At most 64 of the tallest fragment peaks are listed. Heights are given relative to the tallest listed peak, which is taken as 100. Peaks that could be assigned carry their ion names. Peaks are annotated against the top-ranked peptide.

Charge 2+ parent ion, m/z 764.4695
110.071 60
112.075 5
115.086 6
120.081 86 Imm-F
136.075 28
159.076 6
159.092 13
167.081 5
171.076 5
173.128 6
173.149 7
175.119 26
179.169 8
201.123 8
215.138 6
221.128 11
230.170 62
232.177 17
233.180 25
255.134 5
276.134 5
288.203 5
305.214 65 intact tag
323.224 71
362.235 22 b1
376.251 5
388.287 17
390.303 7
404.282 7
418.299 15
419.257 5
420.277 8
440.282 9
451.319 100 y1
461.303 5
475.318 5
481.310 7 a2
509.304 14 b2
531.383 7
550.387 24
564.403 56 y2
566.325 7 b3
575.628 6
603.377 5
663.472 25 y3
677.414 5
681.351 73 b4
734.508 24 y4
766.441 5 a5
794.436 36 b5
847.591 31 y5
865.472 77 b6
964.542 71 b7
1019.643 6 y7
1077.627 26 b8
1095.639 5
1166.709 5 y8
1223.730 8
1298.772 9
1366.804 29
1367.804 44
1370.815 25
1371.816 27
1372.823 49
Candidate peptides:
#1 [TMTpro]-GFGDLAVLK[TMTpro] [high]
Modifications: a TMTpro tag on the N-terminus and a TMTpro tag on K9
Error: -4.8 ppm
Cleavages seen: 8 of 8
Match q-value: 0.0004

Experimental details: The sample originates from Homo sapiens. Digestion protease: trypsin. Which instrument and fragmentation? Orbitrap Exploris 480 and HCD.